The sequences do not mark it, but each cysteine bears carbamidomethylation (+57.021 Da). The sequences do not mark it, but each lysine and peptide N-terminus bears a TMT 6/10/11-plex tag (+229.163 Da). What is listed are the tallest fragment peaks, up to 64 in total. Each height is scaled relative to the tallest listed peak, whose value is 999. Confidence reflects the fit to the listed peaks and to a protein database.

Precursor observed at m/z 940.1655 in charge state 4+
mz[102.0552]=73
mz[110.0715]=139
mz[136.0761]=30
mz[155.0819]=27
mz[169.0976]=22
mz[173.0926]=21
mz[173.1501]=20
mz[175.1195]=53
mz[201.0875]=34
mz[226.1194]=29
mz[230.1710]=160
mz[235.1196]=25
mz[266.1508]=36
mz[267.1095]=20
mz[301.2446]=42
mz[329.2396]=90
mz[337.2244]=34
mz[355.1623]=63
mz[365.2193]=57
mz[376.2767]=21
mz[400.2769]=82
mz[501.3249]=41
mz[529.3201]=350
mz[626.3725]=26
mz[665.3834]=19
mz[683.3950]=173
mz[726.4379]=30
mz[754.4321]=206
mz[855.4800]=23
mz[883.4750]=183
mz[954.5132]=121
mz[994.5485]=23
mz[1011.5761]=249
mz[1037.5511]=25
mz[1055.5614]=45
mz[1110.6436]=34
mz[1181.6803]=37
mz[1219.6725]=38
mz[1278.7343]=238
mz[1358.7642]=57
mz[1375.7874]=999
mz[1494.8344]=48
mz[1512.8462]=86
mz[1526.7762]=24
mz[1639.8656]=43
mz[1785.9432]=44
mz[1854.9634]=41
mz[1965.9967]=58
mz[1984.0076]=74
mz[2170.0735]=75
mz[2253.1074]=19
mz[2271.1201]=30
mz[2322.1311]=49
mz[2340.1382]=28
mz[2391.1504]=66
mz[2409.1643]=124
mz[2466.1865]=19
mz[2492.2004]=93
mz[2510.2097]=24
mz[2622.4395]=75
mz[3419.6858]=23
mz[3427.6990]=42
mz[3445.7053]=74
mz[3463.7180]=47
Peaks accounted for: imm(E) = 102.0552, imm(H) = 110.0715, int PG = 155.0819, int PA = 169.0976, int AT = 173.0926, y1+ = 175.1195, int AE = 201.0875, int PGA = 226.1194, cleaved tag = 230.1710, int HP = 235.1196, int PPA = 266.1508, int EH = 267.1095, a1+ = 301.2446, b1+ = 329.2396, int AEPG = 355.1623, int PPAV = 365.2193, b2+ = 400.2769, a3+ = 501.3249, b3+ = 529.3201, b4+ = 626.3725, b5-H2O+ = 665.3834, b5+ = 683.3950, a6+ = 726.4379, b6+ = 754.4321, a7+ = 855.4800, b7+ = 883.4750, b8+ = 954.5132, y6-NH3+ = 994.5485, y6+ = 1011.5761, b9-H2O+ = 1037.5511, b9+ = 1055.5614, y7+ = 1110.6436, y8+ = 1181.6803, y9+ = 1278.7343, y10-NH3+ = 1358.7642, y10+ = 1375.7874, y11+ = 1512.8462, y14+ = 1785.9432, y15-H3PO4+ = 1854.9634, y16-H3PO4+ = 1984.0076, y18-H3PO4+ = 2170.0735, y19-H3PO4+ = 2271.1201
First choice: VAEPGAEATS(ph)S(ph)TGEES(ph)GSEHPPAVPMHNKR
P(correct): 70%
Runners-up: VAEPGAEATSS(ph)T(ph)GEES(ph)GSEHPPAVPMHNKR, 10%; VAEPGAEATS(ph)ST(ph)GEES(ph)GSEHPPAVPMHNKR, 5%
The fragments leave the site open.
Protein match: Ribosomal RNA processing protein 1 homolog B (RRP1B, Q14684)
Observed mass: 3756.633 Da

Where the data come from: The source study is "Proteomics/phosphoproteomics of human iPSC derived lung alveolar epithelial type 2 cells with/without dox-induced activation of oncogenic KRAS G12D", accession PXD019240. The material is from Homo sapiens. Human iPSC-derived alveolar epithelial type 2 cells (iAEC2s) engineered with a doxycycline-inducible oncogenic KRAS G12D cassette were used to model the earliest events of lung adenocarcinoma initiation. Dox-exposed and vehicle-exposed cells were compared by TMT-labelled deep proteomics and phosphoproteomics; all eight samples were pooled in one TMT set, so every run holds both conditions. Sample conditions: strain: iPSC line with NKX2-1 GFP and SFTPC tdTomato reporters; material: iPSC-derived alveolar epithelial type 2 cells; genotype: doxycycline-inducible KRAS G12D in AAVS1; extract: phosphopeptide enrichment; tmt mix: doxycycline vs vehicle. Proteolytic enzyme: trypsin. The mass spectrometer used for acquisition was Q Exactive HF-X. Fragment m/z values are singly charged equivalents where a charge could be assigned, and as recorded otherwise.